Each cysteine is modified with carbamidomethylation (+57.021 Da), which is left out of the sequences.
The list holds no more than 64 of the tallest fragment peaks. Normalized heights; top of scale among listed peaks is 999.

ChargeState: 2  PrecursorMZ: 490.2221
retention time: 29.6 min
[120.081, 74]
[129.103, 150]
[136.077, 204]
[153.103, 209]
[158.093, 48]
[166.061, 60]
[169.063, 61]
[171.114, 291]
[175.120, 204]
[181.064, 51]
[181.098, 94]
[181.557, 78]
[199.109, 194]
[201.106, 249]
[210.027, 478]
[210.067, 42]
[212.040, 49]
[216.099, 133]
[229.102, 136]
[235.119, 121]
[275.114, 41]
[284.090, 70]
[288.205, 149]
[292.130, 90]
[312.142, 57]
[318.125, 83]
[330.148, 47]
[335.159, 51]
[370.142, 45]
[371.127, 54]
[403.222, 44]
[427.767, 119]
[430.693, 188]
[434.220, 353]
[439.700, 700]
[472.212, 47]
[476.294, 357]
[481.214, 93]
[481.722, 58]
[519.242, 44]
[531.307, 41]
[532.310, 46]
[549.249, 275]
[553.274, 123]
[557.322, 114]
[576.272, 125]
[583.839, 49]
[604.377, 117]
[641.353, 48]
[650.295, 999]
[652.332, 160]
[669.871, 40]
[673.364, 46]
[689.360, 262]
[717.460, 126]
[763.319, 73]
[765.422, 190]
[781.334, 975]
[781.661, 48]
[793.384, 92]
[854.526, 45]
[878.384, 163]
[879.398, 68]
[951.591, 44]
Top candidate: TPMTDVCR
Estimated probability: 99%
Modified residues: only the fixed ones
Molecular formula: C38H66N12O14S2
Precursor mass error: +3.4 ppm
Cleavages seen: 6 of 7
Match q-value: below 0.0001
Source protein: Laminin subunit beta-1 (LAMB1, P07942)
Observed mass: 978.430 Da
Stretches of unproven order: V6-C7
Assignments:
| m/z | ion |
|---|---|
| 650.295 | y5 |
| 781.334 | y6 |
| 439.700 | y7++ |
| 434.220 | y3 |
| 171.114 | a2 |
| 549.249 | y4 |
| 201.106 | internal PM-CO |
| 175.120 | y1 |
| 199.109 | b2 |
| 430.693 | y7-H2O++ |
| 878.384 | y7 |
| 229.102 | internal PM |
| 181.098 | b2-H2O |
| 481.214 | precursor-H2O++ |
| 318.125 | y2-NH3 |
| 763.319 | y6-H2O |
| 312.142 | b3-H2O |
| 158.093 | y1-NH3 |
| 330.148 | b3 |

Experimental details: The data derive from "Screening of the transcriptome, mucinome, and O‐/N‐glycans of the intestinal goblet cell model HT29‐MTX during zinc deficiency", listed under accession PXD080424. Sample: Homo sapiens. For digestion, trypsin was used. Tandem mass spectra were obtained on Orbitrap Eclipse by means of HCD fragmentation.